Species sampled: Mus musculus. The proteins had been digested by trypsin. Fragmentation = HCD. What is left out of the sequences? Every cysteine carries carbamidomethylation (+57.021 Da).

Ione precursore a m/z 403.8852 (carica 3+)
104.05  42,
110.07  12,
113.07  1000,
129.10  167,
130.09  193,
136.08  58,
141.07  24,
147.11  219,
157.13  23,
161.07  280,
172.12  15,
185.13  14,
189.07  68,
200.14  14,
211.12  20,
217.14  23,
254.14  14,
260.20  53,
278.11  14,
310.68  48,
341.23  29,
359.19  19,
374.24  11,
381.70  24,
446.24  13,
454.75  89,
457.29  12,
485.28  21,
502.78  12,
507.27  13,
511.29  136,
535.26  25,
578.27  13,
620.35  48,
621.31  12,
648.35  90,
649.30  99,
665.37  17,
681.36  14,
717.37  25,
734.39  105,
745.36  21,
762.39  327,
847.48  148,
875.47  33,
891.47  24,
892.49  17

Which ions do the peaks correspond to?
| m/z | ion |
|---|---|
| 147.11 | y1 |
| 260.20 | y2 |
| 374.24 | y3 |
| 681.36 | y6 |
| 454.75 | y8(2+) |
| 511.29 | y9(2+) |
| 189.07 | b2 |
| 129.10 | y1-H2O |
| 130.09 | y1-NH3 |
| 891.47 | y8-NH3 |
| 446.24 | y8-NH3(2+) |
| 502.78 | y9-NH3(2+) |
| 161.07 | a2 |
| 341.23 | int LAR |
| 104.05 | M immonium |
| 136.08 | Y immonium |

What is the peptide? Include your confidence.
GMLARGSYNIK - high, 99%

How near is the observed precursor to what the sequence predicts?
The expected m/z is 403.8851, making the error +0.2 ppm.

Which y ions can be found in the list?
y1, y2, y3, y6, y8 and y9.

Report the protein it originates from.
Rho GDP-dissociation inhibitor 1 (Arhgdia, Q99PT1), residues 168 to 178.

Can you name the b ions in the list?
b2.